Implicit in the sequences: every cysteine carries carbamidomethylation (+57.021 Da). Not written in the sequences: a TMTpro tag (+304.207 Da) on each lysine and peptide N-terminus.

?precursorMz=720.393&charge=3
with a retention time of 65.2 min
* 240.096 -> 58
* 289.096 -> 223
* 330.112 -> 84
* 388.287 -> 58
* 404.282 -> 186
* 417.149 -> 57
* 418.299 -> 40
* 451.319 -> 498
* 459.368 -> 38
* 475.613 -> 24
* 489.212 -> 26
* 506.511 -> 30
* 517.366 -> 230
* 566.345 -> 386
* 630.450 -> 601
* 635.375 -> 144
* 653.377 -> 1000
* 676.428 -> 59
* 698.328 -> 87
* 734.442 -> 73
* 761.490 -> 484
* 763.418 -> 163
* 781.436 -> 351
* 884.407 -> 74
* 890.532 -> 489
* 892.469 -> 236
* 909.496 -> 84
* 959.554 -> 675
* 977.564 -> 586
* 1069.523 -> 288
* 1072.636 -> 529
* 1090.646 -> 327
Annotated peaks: 451.32 y1, 566.35 y2, 653.38 y3, 781.44 y4, 909.50 y5, 1069.52 y6, 404.28 b1, 517.37 b2, 630.45 b3, 761.49 b4, 890.53 b5, 977.56 b6, 1090.65 b7, 763.42 y4-H2O, 892.47 y5-NH3, 959.55 b6-H2O, 1072.64 b7-H2O, 289.10 internal CQ, 489.21 internal SLCQ
Potential peptides:
* VILMESLCQQSDK 99%
Elemental formula: C80[13C]14H161N19[15N]4O29S2
Monoisotopic mass: 2158.1623 Da
Protein match: Cytospin-A (SPECC1L, Q69YQ0)
Protein's organism: Homo sapiens
Precursor neutral mass: 2158.157 Da
Residues whose order the peaks leave open: none

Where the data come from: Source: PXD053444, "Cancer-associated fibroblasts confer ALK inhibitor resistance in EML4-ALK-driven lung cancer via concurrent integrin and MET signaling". This one is from Homo sapiens. Experimental condition: run type: fraction series; extract: whole proteome (no phospho-enrichment); tmt channels: vehicle (DMSO) or ALK inhibitor (AL1), monoculture or coculture with fibroblasts, 4 replicates each; fraction: 20. The digesting enzyme was trypsin. Mass spectrometer used: Q Exactive.